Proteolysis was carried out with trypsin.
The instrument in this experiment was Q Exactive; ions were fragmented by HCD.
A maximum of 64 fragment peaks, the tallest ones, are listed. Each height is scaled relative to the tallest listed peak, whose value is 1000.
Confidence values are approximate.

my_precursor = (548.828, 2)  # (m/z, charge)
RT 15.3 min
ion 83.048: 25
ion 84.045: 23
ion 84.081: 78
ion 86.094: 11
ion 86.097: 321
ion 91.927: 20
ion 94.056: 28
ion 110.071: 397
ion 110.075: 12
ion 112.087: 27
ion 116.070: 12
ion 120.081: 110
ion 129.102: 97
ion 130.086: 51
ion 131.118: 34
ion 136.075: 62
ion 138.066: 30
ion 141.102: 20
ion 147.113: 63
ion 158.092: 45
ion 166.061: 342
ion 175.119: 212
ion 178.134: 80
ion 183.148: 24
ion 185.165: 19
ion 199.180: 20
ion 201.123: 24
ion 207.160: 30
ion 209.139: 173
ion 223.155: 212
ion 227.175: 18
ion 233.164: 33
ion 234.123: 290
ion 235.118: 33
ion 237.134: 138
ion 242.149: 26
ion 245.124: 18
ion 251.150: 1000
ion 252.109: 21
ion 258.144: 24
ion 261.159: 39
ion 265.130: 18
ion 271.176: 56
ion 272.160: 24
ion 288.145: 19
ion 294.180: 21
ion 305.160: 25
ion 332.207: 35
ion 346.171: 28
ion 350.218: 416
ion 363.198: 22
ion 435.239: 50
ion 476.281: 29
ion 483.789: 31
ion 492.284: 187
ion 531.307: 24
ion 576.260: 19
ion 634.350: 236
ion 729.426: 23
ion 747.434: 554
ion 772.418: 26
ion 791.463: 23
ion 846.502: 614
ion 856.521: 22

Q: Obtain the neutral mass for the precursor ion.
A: 1095.641 Da = 2 × (m/z − 1.00728).

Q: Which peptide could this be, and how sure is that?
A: LHVISALTSR [99%]

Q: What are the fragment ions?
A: 86.097 -> immonium L/I, 110.071 -> immonium H, 112.087 -> immonium R-NH3, 158.092 -> y1-NH3, 175.119 -> y1, 201.123 -> int. IS, 209.139 -> int. HV-CO, 223.155 -> a2, 237.134 -> int. HV, 245.124 -> y2-NH3, 251.150 -> b2, 272.160 -> int. ISA, 332.207 -> b3-H2O, 346.171 -> y3-NH3, 350.218 -> b3, 363.198 -> y3, 476.281 -> y4, 492.284 -> y9++, 634.350 -> y6, 729.426 -> y7-H2O, 747.434 -> y7, 846.502 -> y8

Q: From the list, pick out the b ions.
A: b2 and b3.

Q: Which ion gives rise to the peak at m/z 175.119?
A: m/z 175.119, ion y1, the last residue (R), charge 1+.

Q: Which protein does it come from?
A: AAA+ ATPase domain-containing protein (Cthe_0284, A3DC44, Acetivibrio thermocellus), residues 110 to 119.